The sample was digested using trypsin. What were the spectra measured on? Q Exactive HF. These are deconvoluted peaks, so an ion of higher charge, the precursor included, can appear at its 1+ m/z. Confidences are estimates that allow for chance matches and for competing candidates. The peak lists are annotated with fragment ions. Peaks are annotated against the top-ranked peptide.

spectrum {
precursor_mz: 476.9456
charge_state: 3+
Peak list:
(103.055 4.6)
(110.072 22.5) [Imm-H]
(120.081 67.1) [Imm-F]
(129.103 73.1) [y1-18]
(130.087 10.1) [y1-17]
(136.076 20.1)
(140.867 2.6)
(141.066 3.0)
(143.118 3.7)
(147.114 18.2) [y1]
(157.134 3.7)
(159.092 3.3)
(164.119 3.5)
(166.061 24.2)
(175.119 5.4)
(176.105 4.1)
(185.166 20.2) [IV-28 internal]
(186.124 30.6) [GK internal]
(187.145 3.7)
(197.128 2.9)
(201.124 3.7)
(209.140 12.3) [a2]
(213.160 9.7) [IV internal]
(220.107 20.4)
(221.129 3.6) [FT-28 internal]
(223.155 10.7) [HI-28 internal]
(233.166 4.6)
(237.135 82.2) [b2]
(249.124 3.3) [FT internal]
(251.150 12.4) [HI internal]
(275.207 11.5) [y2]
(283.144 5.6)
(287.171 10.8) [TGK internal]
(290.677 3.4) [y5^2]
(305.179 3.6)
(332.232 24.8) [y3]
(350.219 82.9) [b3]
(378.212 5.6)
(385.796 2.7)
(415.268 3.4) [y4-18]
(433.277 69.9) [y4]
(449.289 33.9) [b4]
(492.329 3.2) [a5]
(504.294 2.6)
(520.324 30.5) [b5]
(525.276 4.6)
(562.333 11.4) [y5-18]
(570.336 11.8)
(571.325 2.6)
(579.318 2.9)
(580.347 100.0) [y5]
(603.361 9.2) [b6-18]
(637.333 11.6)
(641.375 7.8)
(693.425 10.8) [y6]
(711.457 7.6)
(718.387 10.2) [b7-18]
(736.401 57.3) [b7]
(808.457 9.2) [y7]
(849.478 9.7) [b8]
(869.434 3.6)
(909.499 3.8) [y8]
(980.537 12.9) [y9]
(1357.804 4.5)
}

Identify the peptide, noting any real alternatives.
#1 VHIVATDIFTGKK - confident, 99%

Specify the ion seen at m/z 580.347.
Peak at m/z 580.347, assigned y5: the last 5 residues (FTGKK), charge 1+.

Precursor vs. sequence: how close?
The m/z calculates to 476.9452, so the error is +0.9 ppm.

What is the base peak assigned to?
The peak at m/z 580.347 is the ion y5, which here means the last 5 residues (FTGKK), charge 1+.

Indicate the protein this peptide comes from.
Eukaryotic translation initiation factor 5A (BJF96_g2494, A0A2J8CAU8), residues 60 to 72.